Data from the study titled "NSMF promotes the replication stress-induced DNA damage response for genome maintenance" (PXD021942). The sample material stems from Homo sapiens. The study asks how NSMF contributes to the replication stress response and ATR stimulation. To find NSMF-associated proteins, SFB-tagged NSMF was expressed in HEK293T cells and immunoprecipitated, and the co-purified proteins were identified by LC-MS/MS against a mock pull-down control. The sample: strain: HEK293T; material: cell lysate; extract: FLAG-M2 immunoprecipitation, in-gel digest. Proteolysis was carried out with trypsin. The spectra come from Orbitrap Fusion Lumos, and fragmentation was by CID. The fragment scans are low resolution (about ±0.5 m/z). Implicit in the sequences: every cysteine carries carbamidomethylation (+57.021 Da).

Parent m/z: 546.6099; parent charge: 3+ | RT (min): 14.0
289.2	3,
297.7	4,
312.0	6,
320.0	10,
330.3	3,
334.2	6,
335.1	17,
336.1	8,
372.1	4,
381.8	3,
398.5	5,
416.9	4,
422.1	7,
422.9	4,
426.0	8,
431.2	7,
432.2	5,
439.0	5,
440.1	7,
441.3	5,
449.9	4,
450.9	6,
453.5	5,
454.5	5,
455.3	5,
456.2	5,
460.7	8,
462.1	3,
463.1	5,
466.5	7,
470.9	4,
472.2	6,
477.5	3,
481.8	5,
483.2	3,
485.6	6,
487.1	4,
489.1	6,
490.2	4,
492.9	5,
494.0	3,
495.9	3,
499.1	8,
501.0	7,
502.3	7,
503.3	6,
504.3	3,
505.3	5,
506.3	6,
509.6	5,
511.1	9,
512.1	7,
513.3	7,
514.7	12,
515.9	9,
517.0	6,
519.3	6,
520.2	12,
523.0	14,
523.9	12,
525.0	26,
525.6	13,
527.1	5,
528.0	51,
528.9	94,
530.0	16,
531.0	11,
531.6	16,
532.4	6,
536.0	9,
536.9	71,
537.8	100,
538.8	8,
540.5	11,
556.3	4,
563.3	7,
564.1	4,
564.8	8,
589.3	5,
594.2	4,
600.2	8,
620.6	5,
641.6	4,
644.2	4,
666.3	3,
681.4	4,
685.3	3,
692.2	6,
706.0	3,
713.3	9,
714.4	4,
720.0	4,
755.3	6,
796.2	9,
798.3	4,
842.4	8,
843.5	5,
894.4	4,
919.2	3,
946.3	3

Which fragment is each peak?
[(594.2, "y5"), (796.2, "y7 +SD"), (520.2, "y9^2 +LE"), (472.2, "b4"), (713.3, "b7 +AGL"), (842.4, "b8 +E"), (523.0, "b10^2 +SD"), (714.4, "b7 isotope"), (843.5, "b8 isotope")]

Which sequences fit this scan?
#1 LRSDAGLESDTAM[Oxidation]KK | 0.99

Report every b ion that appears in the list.
b4, b7, b8 and b10.

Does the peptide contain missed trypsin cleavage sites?
2, on the C-terminal side of R2 and K14.

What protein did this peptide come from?
Nucleolar RNA helicase 2 (DDX21, Q9NR30), residues 5 to 19.